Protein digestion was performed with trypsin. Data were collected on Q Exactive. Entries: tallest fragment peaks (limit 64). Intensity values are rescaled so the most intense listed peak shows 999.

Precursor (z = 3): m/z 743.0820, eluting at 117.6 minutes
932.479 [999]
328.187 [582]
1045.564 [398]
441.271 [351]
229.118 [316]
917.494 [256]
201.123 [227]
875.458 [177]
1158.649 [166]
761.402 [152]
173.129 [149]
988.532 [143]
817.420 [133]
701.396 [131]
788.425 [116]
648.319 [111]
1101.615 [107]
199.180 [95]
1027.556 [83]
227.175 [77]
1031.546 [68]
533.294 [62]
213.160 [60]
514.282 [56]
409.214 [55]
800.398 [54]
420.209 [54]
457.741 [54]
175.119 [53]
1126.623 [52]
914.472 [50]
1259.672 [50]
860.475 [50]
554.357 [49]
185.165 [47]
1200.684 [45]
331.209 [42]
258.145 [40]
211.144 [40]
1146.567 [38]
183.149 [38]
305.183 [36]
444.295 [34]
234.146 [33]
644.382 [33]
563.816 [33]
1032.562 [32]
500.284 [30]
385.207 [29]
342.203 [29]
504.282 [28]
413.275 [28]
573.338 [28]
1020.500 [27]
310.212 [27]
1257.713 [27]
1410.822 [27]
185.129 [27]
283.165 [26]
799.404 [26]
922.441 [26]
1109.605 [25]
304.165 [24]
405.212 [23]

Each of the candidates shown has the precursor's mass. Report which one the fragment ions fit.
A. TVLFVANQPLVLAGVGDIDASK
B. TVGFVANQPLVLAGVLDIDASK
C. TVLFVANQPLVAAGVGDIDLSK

B fits best. Count the b and y ions that match: 9 for A, 20 for B and 4 for C.

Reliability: 0.99
Annotation:
a2 173.129
b2 201.123
y2 234.146
b3 258.145
internal VGF 304.165
y3 305.183
internal PLV 310.212
internal LDI 342.203
internal GVLD 385.207
b4 405.212
y4 420.209
b5 504.282
y5 533.294
y6 648.319
y7 761.402
b8-H2O 799.404
b8-NH3 800.398
b8 817.420
y8 860.475
b9 914.472
y9 917.494
y10 988.532
b10 1027.556
y11 1101.615
b11-NH3 1109.605
b11 1126.623
y12 1200.684
y14 1410.822
Likely also present: DIVLIGSSGAELGVR (2+), giving y1 175.119, b2 229.118, b3 328.187, y3 331.209, b4 441.271, y4 444.295, b5 554.357, y5 573.338, y7 701.396, y8 788.425, y9 875.458, y10 932.479, y11 1045.564, y12 1158.649, y13 1257.713